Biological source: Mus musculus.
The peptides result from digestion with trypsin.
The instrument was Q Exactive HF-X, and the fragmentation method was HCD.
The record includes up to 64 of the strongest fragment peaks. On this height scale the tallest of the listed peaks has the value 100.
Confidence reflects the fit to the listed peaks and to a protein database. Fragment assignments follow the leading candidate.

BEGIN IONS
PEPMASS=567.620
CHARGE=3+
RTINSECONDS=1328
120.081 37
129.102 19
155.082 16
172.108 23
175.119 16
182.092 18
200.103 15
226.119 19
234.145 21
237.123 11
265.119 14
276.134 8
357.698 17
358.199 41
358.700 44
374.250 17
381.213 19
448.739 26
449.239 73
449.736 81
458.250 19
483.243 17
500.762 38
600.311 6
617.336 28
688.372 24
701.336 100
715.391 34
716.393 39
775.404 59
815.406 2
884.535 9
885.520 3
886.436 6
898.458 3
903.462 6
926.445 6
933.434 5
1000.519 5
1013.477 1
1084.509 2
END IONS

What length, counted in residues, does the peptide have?
15 amino acid residues.

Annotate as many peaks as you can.
immonium F: 120.081
y1: 175.119
b2: 276.134
y3: 374.250
y9 2+: 500.762
y5-NH3: 600.311
y5: 617.336
y6: 688.372
b6: 701.336
y7: 775.404
y8-NH3: 886.436
y8: 903.462
b8: 926.445
y9: 1000.519
b9: 1013.477
b10: 1084.509

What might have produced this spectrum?
#1 FQRPGDPQSAQDKAR	very high, 99%

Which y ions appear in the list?
y1, y3, y5, y6, y7, y8 and y9.

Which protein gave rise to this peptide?
Splicing factor 1 (Sf1, Q64213), residues 294 to 308.

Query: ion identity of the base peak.
The signal at m/z 701.336 is annotated b6: the first 6 residues (FQRPGD), charge 1+.

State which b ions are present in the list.
b2, b6, b8, b9 and b10.